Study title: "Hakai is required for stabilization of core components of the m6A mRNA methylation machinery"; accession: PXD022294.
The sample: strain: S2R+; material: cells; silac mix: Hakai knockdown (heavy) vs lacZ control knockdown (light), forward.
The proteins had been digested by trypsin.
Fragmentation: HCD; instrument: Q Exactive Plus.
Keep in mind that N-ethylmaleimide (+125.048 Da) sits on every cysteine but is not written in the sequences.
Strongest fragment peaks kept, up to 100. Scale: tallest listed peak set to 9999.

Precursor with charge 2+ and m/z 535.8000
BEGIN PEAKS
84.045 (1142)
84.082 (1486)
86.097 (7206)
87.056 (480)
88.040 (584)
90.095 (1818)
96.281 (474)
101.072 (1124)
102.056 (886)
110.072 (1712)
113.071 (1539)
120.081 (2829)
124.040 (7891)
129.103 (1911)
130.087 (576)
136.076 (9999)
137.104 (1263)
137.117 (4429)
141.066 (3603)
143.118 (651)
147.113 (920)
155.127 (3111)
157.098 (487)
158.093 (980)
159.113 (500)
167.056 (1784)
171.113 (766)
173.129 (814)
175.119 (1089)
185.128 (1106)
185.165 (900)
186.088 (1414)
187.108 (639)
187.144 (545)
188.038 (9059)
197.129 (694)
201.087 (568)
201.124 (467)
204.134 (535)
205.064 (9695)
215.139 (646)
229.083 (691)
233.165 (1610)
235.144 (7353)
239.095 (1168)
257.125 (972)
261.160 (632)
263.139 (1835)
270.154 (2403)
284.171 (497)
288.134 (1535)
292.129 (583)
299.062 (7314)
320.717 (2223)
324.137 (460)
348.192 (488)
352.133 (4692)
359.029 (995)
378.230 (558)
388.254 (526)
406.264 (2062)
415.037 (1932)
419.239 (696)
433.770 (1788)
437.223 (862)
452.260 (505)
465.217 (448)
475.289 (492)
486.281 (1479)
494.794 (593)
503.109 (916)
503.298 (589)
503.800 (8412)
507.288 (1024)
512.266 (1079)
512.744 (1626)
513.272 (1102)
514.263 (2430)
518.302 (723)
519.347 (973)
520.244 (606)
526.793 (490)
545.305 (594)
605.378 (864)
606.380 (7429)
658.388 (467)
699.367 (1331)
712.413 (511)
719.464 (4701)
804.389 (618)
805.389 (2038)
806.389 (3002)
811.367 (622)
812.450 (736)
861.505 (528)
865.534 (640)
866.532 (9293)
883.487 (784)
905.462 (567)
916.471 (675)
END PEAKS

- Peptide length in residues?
  Length: 9 residues.

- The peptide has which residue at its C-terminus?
  Residue: lysine (K).

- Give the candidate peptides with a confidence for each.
  GM[+15.9949]FISIK[+8.0142]DK[+8.0142], 0.99

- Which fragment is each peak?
  86.10	L/I immonium
88.04	D immonium
120.08	F immonium
137.12	y1-18
141.07	b2-64
155.13	y1
205.06	b2
270.15	y2
288.13	b3-64
324.14	a3
348.19	FIS internal
352.13	b3
388.25	y3-18
406.26	y3
433.77	y7(2+)
437.22	a4
452.26	SIK[+8.0142]D internal
465.22	b4
475.29	y8-64(2+)
503.80	precursor-64(2+)
507.29	y8(2+)
519.35	y4
526.79	precursor-18(2+)
606.38	y5
719.46	y6
866.53	y7
916.47	b8

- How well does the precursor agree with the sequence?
  Error +3.9 ppm vs. calculated m/z 535.7979.

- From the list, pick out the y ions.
  y1, y2, y3, y4, y5, y6, y7 and y8.

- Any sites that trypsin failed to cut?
  No, none.